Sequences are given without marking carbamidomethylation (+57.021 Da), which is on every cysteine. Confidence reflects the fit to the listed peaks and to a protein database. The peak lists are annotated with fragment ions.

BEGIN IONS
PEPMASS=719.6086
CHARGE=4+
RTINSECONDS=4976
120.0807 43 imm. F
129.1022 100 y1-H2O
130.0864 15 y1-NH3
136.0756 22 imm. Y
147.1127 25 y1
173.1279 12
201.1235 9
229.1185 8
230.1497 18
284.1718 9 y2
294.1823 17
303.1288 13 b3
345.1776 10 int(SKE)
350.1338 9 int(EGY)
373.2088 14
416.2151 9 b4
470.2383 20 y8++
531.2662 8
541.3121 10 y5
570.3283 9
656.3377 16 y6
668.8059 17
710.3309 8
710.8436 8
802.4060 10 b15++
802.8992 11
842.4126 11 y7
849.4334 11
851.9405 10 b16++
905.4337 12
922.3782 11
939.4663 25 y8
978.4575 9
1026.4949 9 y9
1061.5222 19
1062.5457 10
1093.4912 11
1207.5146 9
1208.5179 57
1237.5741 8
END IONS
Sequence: STNLKPTPSKEGYEAVFSPWDTGVHK [90%]
Modifications: none; Theoretical neutral mass: 2874.4188 Da; Precursor error: -4.7 ppm; Intensity explained: 55%; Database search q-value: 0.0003; Measured neutral mass: 2874.405 Da

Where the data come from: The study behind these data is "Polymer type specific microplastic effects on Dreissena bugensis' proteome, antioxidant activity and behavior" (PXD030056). Organism of origin: Dreissena rostriformis bugensis. Conditions of this sample: material: digestive gland. The protein sample was treated with trypsin for digestion. Measured on Q Exactive HF-X.